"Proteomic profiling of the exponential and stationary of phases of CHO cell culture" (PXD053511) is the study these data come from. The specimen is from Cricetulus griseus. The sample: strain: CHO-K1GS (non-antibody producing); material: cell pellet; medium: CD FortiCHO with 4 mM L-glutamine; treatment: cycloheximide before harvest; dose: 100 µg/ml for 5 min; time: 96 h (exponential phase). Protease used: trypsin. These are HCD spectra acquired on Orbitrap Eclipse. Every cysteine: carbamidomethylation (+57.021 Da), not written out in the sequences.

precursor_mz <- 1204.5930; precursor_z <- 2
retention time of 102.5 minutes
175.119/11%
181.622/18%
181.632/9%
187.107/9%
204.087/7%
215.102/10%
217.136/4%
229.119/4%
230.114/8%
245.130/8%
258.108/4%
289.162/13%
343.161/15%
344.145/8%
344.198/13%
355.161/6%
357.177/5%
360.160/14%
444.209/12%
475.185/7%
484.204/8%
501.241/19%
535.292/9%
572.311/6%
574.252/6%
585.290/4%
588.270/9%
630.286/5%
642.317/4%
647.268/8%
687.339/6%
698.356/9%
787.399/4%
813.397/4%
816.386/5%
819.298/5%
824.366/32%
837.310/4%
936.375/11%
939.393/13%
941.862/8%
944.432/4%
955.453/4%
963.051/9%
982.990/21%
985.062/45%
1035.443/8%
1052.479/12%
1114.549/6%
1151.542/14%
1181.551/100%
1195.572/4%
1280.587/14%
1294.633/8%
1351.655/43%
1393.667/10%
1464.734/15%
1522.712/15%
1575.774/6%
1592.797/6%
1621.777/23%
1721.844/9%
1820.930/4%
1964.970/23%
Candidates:
1. DVQTPFVVELEVLDGHEPDGGR | 99%
Chemical formula: C105H162N28O37
Calculated mass: 2407.1656 Da
Error: +2.4 ppm
Explained intensity: 39%
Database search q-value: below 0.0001
Measured neutral mass: 2407.171 Da
Order not fixed by the main ion series: D1-V2, P5-V7, G15-H16, P18-D19
Peak assignments:
y1 175.119
y3 289.162
y5 501.241
y6 630.286
y8 824.366
y9 939.393
y10 1052.479
y11 1151.542
y12 1280.587
y13 1393.667
y14 1522.712
y15 1621.777
y18 1964.970
y18++ 982.990
b2 215.102
b3 343.161
b4 444.209
b7 787.399
y10-NH3 1035.443
a2 187.107
internal-PFV 344.198
internal-PFVVE 572.311